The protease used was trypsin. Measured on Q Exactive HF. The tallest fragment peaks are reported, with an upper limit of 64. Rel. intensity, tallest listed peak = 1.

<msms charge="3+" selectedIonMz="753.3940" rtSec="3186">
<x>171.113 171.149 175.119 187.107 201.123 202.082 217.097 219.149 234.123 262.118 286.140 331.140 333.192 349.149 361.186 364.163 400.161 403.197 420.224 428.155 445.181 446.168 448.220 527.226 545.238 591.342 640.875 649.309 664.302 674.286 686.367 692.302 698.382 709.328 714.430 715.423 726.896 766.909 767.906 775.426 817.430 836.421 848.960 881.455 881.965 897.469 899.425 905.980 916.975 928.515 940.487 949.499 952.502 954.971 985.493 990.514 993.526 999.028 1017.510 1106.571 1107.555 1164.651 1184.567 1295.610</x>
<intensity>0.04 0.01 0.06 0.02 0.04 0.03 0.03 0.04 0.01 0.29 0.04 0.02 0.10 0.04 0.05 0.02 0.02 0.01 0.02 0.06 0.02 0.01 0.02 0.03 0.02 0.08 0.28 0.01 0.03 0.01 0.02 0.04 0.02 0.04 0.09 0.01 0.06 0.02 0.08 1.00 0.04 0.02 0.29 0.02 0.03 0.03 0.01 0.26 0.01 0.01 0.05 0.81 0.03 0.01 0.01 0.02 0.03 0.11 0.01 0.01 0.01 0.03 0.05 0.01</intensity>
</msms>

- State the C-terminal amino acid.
  R (arginine).

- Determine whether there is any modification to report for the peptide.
  No modification to report.

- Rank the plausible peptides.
  GGFVSNFPGDVPRVDGQLAVAR [high, 99%]

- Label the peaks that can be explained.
  m/z 175.119: y1
m/z 714.430: y7
m/z 928.515: y9
m/z 591.342: y11++
m/z 640.875: y12++
m/z 698.382: y13++
m/z 726.896: y14++
m/z 775.426: y15++
m/z 848.960: y16++
m/z 905.980: y17++
m/z 949.499: y18++
m/z 999.028: y19++
m/z 262.118: b3
m/z 361.186: b4
m/z 448.220: b5
m/z 709.328: b7
m/z 1164.651: y11-NH3
m/z 766.909: y15-NH3++
m/z 897.469: y17-NH3++
m/z 940.487: y18-H2O++
m/z 990.514: y19-NH3++
m/z 545.238: b6-NH3
m/z 692.302: b7-NH3
m/z 234.123: a3
m/z 333.192: a4
m/z 420.224: a5
m/z 171.113: int(AV)
m/z 187.107: int(VS)
m/z 202.082: int(SN)
m/z 331.140: int(SNF-H2O)
m/z 349.149: int(SNF)